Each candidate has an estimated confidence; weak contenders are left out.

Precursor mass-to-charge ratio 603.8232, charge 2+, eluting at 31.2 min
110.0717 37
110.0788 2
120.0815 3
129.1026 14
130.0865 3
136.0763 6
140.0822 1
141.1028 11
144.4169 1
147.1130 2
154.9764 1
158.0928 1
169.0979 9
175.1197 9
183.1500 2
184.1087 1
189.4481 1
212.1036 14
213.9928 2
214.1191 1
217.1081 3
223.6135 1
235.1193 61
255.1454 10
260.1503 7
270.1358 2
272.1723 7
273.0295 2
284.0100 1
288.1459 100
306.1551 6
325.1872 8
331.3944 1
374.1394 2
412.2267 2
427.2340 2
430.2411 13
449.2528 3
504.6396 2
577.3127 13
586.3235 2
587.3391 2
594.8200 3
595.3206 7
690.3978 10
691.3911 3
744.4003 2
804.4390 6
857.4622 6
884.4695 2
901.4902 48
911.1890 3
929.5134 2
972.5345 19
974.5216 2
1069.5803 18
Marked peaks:
m/z 175.12: y(1)
m/z 272.17: y(2)
m/z 430.24: y(4)
m/z 577.31: y(5)
m/z 690.40: y(6)
m/z 804.44: y(7)
m/z 901.49: y(8)
m/z 972.53: y(9)
m/z 1069.58: y(10)
m/z 235.12: b(2)
m/z 306.16: b(3)
m/z 158.09: y(1)-NH3
m/z 255.15: y(2)-NH3
m/z 412.23: y(4)-H2O
m/z 884.47: y(8)-NH3
m/z 217.11: b(2)-H2O
m/z 288.15: b(3)-H2O
m/z 594.82: parent-H2O++
m/z 141.10: int PA-CO
m/z 169.10: int PA
m/z 184.11: int PN-CO
m/z 212.10: int PN
m/z 325.19: int PNL
m/z 110.07: imm(H)
m/z 120.08: imm(F)
ID: HPAPNLFGTPR, 99%
PTMs: none
Precursor mass error: +1.1 ppm
Bonds covered: 9 of 10
From protein: DNA polymerase epsilon subunit 2 (POLE2, P56282)
Position in protein: 114-124
Organism: Homo sapiens
Neutral mass: 1205.632 Da

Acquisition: Origin (species): Homo sapiens. Precursors were fragmented using HCD.